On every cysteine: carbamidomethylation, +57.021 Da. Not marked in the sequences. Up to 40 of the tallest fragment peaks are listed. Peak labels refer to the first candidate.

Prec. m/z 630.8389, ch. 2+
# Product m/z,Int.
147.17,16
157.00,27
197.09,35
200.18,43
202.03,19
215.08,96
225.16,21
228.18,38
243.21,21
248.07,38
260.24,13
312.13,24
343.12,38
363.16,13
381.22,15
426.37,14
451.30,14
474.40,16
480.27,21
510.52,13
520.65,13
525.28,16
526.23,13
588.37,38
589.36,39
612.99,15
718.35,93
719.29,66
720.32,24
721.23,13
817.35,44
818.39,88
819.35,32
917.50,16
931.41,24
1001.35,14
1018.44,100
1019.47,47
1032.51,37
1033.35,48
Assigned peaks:
mz,ion
147.17,y1
248.07,y2
474.40,y4
589.36,y5
718.35,y6
817.35,y7
931.41,y8
1018.44,y9
243.21,b2
343.12,y3-H2O
1001.35,y9-NH3
225.16,b2-H2O
312.13,b3-H2O
525.28,b5-H2O
215.08,a2
1019.47,y9+i
Potential peptides:
  ELSNVEDLITK (99%)
Formula: C54H93N13O21 | Calculated mass: 1259.6609 Da | Precursor error: +1.9 ppm | Intensity explained: 49% | Bond coverage: 8 of 10 | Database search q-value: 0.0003 | Source protein: Sugar-binding domain protein (HMPREF0389_00295, D6GRT9) | Location: 82-92 | Protein's organism: Filifactor alocis | Residues whose order the peaks leave open: E1-L2

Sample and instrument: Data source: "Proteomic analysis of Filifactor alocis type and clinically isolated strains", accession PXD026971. The sample was sourced from Filifactor alocis. Sample conditions: material: cells; medium: fastidious anaerobe agar; time: 3 days; extract: tryptic digest (PreOmics iST). Enzymatic digestion was performed using trypsin. Spectra from Orbitrap Fusion, fragmentation method HCD. Low-resolution MS/MS; allow 0.5 m/z on fragment masses.